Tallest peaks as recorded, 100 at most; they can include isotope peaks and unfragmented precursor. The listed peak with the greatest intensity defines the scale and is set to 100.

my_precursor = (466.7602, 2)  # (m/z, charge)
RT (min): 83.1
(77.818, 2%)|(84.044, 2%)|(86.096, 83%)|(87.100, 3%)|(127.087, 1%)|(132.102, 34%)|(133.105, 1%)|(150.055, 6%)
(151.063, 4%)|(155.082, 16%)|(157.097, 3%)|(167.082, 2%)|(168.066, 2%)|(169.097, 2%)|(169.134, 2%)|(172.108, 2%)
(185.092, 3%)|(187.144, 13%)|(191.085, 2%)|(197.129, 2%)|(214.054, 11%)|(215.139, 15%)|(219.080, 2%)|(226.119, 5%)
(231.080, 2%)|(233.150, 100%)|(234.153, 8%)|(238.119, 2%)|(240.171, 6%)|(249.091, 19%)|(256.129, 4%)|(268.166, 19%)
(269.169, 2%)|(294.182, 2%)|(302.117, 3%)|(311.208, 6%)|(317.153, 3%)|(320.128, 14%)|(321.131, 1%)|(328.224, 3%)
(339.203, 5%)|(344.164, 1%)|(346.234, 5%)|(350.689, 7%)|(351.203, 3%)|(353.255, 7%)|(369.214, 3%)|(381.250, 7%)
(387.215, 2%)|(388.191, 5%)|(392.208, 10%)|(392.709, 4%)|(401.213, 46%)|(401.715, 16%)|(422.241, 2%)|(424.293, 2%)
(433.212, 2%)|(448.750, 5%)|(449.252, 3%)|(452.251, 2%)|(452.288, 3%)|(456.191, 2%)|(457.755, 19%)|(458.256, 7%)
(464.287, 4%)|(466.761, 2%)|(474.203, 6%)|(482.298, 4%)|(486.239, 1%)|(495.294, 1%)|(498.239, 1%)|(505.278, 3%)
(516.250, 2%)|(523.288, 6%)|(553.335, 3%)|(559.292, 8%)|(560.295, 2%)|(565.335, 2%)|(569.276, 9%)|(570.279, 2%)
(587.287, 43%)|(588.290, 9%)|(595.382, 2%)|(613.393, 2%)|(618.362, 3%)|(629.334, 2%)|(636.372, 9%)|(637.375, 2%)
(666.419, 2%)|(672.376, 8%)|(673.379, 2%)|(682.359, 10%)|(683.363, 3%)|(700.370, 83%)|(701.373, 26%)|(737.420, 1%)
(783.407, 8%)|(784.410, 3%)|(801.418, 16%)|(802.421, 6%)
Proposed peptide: TM[Oxidation]APGLITL (99%)
Chemical formula: C41H73N9O13S; Calculated monoisotopic mass: 931.5049 Da; Mass error: +1.1 ppm; Matched intensity: 75%; Protein: Bifunctional 3'-phosphoadenosine 5'-phosphosulfate synthase 1 (PAPSS1, O43252); Protein positions: 547-555; Taxon: Homo sapiens; Order not fixed by the main ion series: T1-M2, P4-G5
Interpreted peaks: 86.096 is immonium L/I; 87.100 is immonium L/I 13C; 127.087 is int. PG-CO; 132.102 is y1; 133.105 is y1 13C; 155.082 is int. PG; 169.097 is int. AP; 185.092 is b2-CH4SO; 191.085 is int. M[Oxidation]A-CO; 215.139 is y2-H2O; 219.080 is int. M[Oxidation]A; 226.119 is int. APG; 231.080 is b2-H2O; 233.150 is y2; 234.153 is y2 13C; 249.091 is b2; 256.129 is b3-CH4SO; 268.166 is int. PGL; 269.169 is int. PGL 13C; 302.117 is b3-H2O; 320.128 is b3; 321.131 is b3 13C; 328.224 is y3-H2O; 339.203 is int. APGL; 346.234 is y3; 381.250 is int. PGLI; 456.191 is b5-H2O; 457.755 is prec-H2O^2; 458.256 is prec-H2O^2 13C; 466.761 is prec^2; 474.203 is b5; 482.298 is int. PGLIT; 523.288 is b6-CH4SO; 559.292 is a6; 560.295 is a6 13C; 569.276 is b6-H2O; 570.279 is b6-H2O 13C; 587.287 is b6; 588.290 is b6 13C; 595.382 is y6-H2O; 613.393 is y6; 636.372 is b7-CH4SO; 637.375 is b7-CH4SO 13C; 666.419 is y7-H2O; 672.376 is a7; 673.379 is a7 13C; 682.359 is b7-H2O; 683.363 is b7-H2O 13C; 700.370 is b7; 701.373 is b7 13C; 737.420 is b8-CH4SO; 783.407 is b8-H2O; 784.410 is b8-H2O 13C; 801.418 is b8; 802.421 is b8 13C

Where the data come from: The sample was taken from Homo sapiens. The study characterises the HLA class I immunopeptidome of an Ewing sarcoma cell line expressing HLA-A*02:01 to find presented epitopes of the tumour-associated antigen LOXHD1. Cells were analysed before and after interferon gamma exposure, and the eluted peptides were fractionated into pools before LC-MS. Conditions of this sample: run type: fraction series; strain: SK-N-MC expressing HLA-A*02:01; material: cells; health: Ewing sarcoma; treatment: interferon gamma; dose: 100 IU/mL; time: 24 h; extract: HLA class I peptides (bb7.2 immunoprecipitation); fraction: 7. The experiment did not involve protease digestion of the sample. The instrument was Orbitrap Fusion, and the fragmentation method was HCD.